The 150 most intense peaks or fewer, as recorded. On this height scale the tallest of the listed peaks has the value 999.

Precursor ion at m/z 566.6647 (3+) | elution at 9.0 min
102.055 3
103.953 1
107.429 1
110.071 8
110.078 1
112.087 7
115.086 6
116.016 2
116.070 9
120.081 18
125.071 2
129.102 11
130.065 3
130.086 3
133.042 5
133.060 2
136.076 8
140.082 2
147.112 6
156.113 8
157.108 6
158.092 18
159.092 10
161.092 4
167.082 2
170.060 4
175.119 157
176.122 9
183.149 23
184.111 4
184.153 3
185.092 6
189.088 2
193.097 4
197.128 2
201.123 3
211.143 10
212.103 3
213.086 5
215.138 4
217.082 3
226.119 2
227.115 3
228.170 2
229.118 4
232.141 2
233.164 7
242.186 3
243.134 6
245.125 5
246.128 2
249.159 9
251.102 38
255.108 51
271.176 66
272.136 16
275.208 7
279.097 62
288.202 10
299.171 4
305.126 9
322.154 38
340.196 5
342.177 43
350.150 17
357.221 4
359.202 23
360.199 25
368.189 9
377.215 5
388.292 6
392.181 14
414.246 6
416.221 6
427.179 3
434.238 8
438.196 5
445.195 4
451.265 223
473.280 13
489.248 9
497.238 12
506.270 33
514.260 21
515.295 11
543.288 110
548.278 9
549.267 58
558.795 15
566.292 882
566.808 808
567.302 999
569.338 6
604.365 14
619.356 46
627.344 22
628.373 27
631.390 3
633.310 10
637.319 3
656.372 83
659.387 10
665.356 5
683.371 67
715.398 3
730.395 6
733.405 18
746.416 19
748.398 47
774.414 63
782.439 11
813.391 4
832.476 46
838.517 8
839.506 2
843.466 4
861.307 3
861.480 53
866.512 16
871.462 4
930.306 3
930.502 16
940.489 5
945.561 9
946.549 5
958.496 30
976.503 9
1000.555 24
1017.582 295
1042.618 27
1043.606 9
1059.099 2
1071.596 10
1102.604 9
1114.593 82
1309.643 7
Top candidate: RSLGEIPIVESEIKK
P(correct): 99%
Modifications: none; Share of listed intensity explained: 9%; Bonds covered: 11 of 14; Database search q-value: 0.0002; Order taken from the database: R1-L3, S11-E12
Assignments:
E immonium: 102.055
R-NH3 immonium: 112.087
y1-H2O: 129.102
y1-NH3: 130.086
y1: 147.112
b2-NH3: 227.115
y2: 275.208
b3-NH3: 340.196
b3: 357.221
b7++: 377.215
y3: 388.292
b4: 414.246
y8++: 473.280
a5: 515.295
b5: 543.288
y5: 604.365
a6: 628.373
b6: 656.372
y6-H2O: 715.398
y6: 733.405
y7: 832.476
a8: 838.517
b8: 866.512
y8: 945.561
y9: 1042.618

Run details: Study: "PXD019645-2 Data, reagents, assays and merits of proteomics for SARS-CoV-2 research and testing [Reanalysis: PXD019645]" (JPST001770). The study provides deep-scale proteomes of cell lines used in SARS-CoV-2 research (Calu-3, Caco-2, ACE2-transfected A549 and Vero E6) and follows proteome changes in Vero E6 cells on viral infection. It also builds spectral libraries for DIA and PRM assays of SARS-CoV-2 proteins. The protease here was trypsin. Source instrument: Orbitrap Fusion Lumos.